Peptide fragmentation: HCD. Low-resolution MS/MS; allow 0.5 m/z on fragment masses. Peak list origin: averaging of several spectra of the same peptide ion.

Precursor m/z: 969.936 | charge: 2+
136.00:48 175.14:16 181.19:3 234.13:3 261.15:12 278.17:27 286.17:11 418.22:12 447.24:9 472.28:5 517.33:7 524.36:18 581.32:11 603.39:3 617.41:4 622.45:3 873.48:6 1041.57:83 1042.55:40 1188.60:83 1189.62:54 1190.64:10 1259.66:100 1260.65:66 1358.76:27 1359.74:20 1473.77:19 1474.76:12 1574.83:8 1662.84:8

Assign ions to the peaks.
175.14,y1 +R
524.36,y3 +YW
873.48,y6 +YGE
1041.57,y8 +AP
1188.60,y9 +F
1259.66,y10 +A
1358.76,y11 +V
1473.77,y12 +D
1574.83,y13 +T
278.17,b2 +YN
581.32,b5 +STD
261.15,b2-NH3
1042.55,y8 isotope
1189.62,y9 isotope
1260.65,y10 isotope
1359.74,y11 isotope
1474.76,y12 isotope

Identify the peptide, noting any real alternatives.
YNSTDVAFAPYGEYWR
ID confidence: 99%

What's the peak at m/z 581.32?
mz=581.32; ion=b5; description=the first 5 residues (YNSTD), charge 1+

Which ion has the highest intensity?
The peak at m/z 1259.66 belongs to y10, i.e. the last 10 residues (AFAPYGEYWR), charge 1+.

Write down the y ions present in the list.
y1, y3, y6, y8, y9, y10, y11, y12 and y13.